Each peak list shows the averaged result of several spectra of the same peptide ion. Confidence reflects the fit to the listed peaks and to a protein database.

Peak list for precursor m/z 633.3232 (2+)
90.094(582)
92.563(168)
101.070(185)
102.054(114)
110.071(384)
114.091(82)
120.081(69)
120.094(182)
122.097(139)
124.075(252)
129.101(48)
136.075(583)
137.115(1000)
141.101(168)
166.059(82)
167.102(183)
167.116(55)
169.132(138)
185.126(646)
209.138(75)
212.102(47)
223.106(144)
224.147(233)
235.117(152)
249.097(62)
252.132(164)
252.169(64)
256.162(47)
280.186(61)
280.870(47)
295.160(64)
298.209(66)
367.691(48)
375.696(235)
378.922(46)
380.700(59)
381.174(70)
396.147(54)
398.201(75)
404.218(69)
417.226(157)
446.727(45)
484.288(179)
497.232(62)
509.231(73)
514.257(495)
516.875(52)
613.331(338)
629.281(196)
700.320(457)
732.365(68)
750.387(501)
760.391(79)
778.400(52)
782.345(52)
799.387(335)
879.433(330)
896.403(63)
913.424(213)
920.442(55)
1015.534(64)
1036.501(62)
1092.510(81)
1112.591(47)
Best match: YSK(+8.01)EHEWLR(+10.01) - secure, 99%
Modified residues: a heavy SILAC label on K3 and a heavy SILAC label on R9 | Chemical formula: C45[13C]12H82N10[15N]6O16 | Calculated mass: 1264.6319 Da | Explained intensity: 34% | Species: Escherichia coli | Order taken from the database: Y1-S2
Marked peaks:
90.094(582) ?
92.563(168) ?
101.070(185) ?
102.054(114) E immonium
110.071(384) H immonium
114.091(82) ?
120.081(69) ?
120.094(182) ?
122.097(139) ?
124.075(252) ?
129.101(48) ?
136.075(583) Y immonium
137.115(1000) ?
141.101(168) ?
166.059(82) ?
167.102(183) ?
167.116(55) y1-H2O
169.132(138) ?
185.126(646) y1
209.138(75) ?
212.102(47) ?
223.106(144) a2
224.147(233) ?
235.117(152) ?
249.097(62) ?
252.132(164) ?
252.169(64) ?
256.162(47) ?
280.186(61) ?
280.870(47) ?
295.160(64) ?
298.209(66) y2
367.691(48) ?
375.696(235) y5²⁺
378.922(46) ?
380.700(59) ?
381.174(70) ?
396.147(54) int. EHE
398.201(75) ?
404.218(69) ?
417.226(157) ?
446.727(45) ?
484.288(179) y3
497.232(62) ?
509.231(73) ?
514.257(495) ?
516.875(52) ?
613.331(338) y4
629.281(196) ?
700.320(457) ?
732.365(68) ?
750.387(501) y5
760.391(79) ?
778.400(52) ?
782.345(52) b6
799.387(335) ?
879.433(330) y6
896.403(63) ?
913.424(213) ?
920.442(55) ?
1015.534(64) y7
1036.501(62) ?
1092.510(81) ?
1112.591(47) ?

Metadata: Organism(s): Escherichia coli. The peptide ions were fragmented by HCD.